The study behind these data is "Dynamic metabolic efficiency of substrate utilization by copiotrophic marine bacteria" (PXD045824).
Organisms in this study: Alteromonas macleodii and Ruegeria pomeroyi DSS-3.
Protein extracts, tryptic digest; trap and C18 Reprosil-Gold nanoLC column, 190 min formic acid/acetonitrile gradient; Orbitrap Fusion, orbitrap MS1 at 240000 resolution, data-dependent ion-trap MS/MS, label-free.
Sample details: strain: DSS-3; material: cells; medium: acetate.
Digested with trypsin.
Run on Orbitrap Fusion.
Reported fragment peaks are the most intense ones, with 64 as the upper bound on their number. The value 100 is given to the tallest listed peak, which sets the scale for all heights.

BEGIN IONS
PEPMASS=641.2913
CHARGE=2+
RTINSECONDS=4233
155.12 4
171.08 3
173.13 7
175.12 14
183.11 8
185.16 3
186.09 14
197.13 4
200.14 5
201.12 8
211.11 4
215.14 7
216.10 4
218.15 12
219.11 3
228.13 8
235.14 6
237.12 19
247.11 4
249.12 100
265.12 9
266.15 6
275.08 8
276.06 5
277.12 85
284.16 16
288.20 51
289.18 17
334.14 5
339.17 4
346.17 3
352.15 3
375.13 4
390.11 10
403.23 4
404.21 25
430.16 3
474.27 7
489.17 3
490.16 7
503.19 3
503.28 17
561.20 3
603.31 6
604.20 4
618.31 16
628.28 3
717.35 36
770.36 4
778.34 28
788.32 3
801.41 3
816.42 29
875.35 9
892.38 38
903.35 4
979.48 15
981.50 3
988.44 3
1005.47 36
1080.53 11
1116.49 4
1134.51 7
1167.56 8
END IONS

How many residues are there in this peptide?
Number of residues: 11.

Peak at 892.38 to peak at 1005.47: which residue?
The distance between the peaks is 113.09, which fits the residue mass of leucine or isoleucine (L/I), 113.08.

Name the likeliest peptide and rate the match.
FELNC(+57.02)DVDAAK [confident]

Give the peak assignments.
200.14 is y2-H2O, 201.12 is y2-NH3, 218.15 is y2, 228.13 is internal LN, 249.12 is a2, 275.08 is internal NC(+57.02), 276.06 is internal C(+57.02)D, 277.12 is b2, 375.13 is internal C(+57.02)DV, 390.11 is internal NC(+57.02)D, 404.21 is y4, 489.17 is internal NC(+57.02)DV, 490.16 is internal C(+57.02)DVD, 503.19 is internal LNC(+57.02)D, 503.28 is y5, 618.31 is y6, 778.34 is y7, 875.35 is y8-NH3, 892.38 is y8, 988.44 is y9-NH3, 1005.47 is y9, 1116.49 is y10-H2O, 1134.51 is y10
Apparently also in the isolation window: LSTYVNEADIR, 2+, precursor 640.83. Ions: 175.12 is y1, 288.20 is y2, 403.23 is y3, 474.27 is y4, 603.31 is y5, 717.35 is y6, 816.42 is y7, 979.48 is y8, 1080.53 is y9, 1167.56 is y10